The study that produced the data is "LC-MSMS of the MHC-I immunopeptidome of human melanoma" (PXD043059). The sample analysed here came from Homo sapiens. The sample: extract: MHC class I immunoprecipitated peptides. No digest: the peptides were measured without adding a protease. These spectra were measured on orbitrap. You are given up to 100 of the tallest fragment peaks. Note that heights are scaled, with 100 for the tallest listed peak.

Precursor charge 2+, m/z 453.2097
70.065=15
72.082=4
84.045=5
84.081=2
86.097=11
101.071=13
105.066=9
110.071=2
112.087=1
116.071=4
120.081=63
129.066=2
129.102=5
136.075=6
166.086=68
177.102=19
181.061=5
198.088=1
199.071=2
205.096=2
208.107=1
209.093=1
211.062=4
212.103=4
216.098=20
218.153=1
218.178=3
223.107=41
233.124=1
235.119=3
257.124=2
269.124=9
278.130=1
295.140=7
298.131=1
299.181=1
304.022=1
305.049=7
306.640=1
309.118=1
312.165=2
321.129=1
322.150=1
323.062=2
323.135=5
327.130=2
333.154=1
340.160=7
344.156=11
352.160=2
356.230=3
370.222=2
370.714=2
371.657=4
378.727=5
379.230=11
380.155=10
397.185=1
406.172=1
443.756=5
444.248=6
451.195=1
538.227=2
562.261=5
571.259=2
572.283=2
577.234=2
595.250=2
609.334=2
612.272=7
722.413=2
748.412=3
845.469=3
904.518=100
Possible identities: {"SQQPNGAGF": "99%"}
Mods: none
Formula: C38H56N12O14
Calculated mass: 904.4039 Da
Precursor error: +1.1 ppm
Intensity explained: 50%
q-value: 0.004
Protein: Arf-GAP domain and FG repeat-containing protein 1 (AGFG1, P52594)
Position in protein: 508-516
Species: Homo sapiens
Observed mass: 904.405 Da
Interpreted peaks:
y1: 166.086
y2: 223.107
y6: 562.261
b2: 216.098
b3: 344.156
b6: 612.272
y2-H2O: 205.096
y4-H2O: 333.154
b2-H2O: 198.088
b2-NH3: 199.071
b3-NH3: 327.130
b5-NH3: 538.227
b6-NH3: 595.250
int. GA: 129.066
int. PN: 212.103
int. QQ: 257.124
int. PNG: 269.124
int. QPN: 340.160
int. QPNG: 397.185
imm. P: 70.065
imm. Q-NH3: 84.045
imm. Q: 101.071
imm. F: 120.081